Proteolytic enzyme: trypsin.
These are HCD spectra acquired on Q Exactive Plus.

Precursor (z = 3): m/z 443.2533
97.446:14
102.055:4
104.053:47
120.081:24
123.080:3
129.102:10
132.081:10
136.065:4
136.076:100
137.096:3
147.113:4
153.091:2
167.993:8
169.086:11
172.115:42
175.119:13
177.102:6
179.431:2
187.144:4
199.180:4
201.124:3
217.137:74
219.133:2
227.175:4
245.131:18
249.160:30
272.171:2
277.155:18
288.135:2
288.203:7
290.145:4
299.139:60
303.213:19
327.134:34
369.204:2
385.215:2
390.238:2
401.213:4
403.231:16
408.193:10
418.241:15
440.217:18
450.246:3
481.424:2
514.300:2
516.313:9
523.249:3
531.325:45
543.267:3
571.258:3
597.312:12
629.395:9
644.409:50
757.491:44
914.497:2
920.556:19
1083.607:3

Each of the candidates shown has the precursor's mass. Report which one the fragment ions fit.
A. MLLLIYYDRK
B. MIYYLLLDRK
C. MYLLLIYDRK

Answer: B

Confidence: almost certain, 99%
Assignments:
- 147.113: y1
- 303.213: y2
- 418.241: y3
- 531.325: y4
- 644.409: y5
- 757.491: y6
- 920.556: y7
- 1083.607: y8
- 245.131: b2
- 408.193: b3
- 571.258: b4
- 129.102: y1-H2O
- 401.213: y3-NH3
- 514.300: y4-NH3
- 217.137: a2
- 543.267: a4
- 199.180: internal LL-CO
- 227.175: internal LL
- 249.160: internal IY-CO
- 277.155: internal IY
- 299.139: internal YY-CO
- 327.134: internal YY
- 385.215: internal LDR
- 390.238: internal YLL
- 440.217: internal IYY
- 104.053: Imm-M
- 136.076: Imm-Y